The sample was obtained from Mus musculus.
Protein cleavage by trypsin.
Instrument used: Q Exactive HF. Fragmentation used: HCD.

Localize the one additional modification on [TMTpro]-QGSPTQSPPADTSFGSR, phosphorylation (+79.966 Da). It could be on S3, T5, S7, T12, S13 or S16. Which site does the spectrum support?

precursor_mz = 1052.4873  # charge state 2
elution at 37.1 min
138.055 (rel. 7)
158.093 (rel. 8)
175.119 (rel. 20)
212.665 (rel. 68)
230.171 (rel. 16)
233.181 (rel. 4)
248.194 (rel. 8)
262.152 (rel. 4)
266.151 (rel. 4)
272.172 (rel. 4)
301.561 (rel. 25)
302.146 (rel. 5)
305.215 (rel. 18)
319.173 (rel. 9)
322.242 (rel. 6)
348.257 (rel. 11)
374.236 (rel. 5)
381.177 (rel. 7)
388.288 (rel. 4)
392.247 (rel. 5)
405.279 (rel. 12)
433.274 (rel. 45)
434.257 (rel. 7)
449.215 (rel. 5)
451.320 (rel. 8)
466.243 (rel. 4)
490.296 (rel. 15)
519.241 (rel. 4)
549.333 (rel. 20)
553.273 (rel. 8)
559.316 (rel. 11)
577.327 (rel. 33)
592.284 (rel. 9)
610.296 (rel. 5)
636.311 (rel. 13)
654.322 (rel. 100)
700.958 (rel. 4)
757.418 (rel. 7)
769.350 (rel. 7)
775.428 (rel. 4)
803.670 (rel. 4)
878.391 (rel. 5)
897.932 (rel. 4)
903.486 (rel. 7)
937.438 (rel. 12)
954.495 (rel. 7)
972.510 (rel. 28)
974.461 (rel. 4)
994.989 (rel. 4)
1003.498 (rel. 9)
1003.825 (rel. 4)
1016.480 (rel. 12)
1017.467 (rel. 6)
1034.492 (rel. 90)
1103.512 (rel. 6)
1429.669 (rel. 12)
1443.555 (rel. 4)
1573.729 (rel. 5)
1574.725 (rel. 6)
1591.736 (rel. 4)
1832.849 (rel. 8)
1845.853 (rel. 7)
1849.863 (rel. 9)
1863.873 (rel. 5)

Judged by b5 at 775.428 and b6 at 903.486, the fit is to S7 and not to T5. Modification at S7 explains b3 at 577.327, b5 at 775.428 and b6 at 903.486; modification at S3 does not. The fragment evidence, y6 at 654.322, y9 at 937.438 and y10 at 1034.492, agrees with S7 but not with T12. With the modification at S7, the peptide reads [TMTpro]-QGSPTQS[Phospho]PPADTSFGSR.

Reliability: 99%
Fragment ions:
158.093 → y1-NH3
175.119 → y1
262.152 → y2
266.151 → int PPA
302.146 → y3-NH3
305.215 → tag ion
319.173 → y3
381.177 → int PPAD
405.279 → a1
433.274 → b1
449.215 → y4-NH3
466.243 → y4
490.296 → b2
549.333 → a3
553.273 → y5
559.316 → b3-H2O
577.327 → b3
636.311 → y6-H2O
654.322 → y6
757.418 → b5-H2O
769.350 → y7
775.428 → b5
903.486 → b6
937.438 → y9
972.510 → b7-H3PO4
1003.498 → precursor-H3PO4++
1016.480 → y10-H2O
1017.467 → y10-NH3
1034.492 → y10
1103.512 → y11-H3PO4
1429.669 → y14-H3PO4
1573.729 → y16-H3PO4
1574.725 → y16-H3PO4 iso1